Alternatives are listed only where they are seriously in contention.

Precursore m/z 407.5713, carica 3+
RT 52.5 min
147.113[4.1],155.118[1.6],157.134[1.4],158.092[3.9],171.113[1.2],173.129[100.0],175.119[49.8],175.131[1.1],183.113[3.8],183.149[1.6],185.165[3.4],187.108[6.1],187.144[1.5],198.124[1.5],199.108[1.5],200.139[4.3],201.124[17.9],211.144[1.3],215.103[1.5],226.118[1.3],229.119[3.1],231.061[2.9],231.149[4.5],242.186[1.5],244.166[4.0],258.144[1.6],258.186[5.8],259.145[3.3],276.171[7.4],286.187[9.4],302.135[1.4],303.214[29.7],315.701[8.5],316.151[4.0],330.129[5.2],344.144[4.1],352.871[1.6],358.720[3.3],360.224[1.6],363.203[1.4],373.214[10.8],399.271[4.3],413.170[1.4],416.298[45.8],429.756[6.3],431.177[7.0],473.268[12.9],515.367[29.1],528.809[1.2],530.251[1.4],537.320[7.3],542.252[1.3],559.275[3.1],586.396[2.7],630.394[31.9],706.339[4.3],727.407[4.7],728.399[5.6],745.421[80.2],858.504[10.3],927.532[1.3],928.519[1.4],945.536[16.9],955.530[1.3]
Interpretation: FKSLDDVIKR [firm]
Mods: none
Monoisotopic mass: 1219.6925 Da
Error: -0.3 ppm
Intensity explained: 92%
Species: Equus caballus
Assigned peaks: 173.129 -> internal SL-CO, 745.421 -> y6, 175.119 -> y1, 416.298 -> y3, 630.394 -> y5, 303.214 -> y2, 515.367 -> y4, 201.124 -> internal SL, 945.536 -> y8, 473.268 -> y8(2+), 373.214 -> y6(2+), 858.504 -> y7, 286.187 -> y2-NH3, 315.701 -> y5(2+), 276.171 -> b2, 537.320 -> y9(2+), 431.177 -> internal SLDD, 429.756 -> y7(2+), 187.108 -> internal DV-CO, 258.186 -> y4(2+), 728.399 -> y6-NH3, 330.129 -> internal DDV, 727.407 -> y6-H2O, 706.339 -> b6, 200.139 -> y3-NH3(2+), 399.271 -> y3-NH3, 344.144 -> internal LDD, 316.151 -> internal SLD, 158.092 -> y1-NH3, 183.113 -> internal SL-H2O, 259.145 -> b2-NH3, 229.119 -> internal LD, 231.061 -> internal DD, 242.186 -> internal IK, 215.103 -> internal DV, 363.203 -> b3, 928.519 -> y8-NH3, 927.532 -> y8-H2O, 528.809 -> y9-NH3(2+)

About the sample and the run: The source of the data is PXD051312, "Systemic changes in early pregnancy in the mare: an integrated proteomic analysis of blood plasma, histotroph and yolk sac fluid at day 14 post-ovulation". Source organism: Equus caballus. Plasma lysed in Na2CO3 with inhibitors, sonicated, urea/thiourea denatured, reduced (DTT), alkylated (iodoacetamide), Lys-C/trypsin digested, lipids precipitated with formic acid, desalted; processed in batches of 12; LC-MS/MS on Orbitrap (Exactive Plus / Exploris 480). The proteins were cleaved with trypsin. Peptides were fragmented with HCD.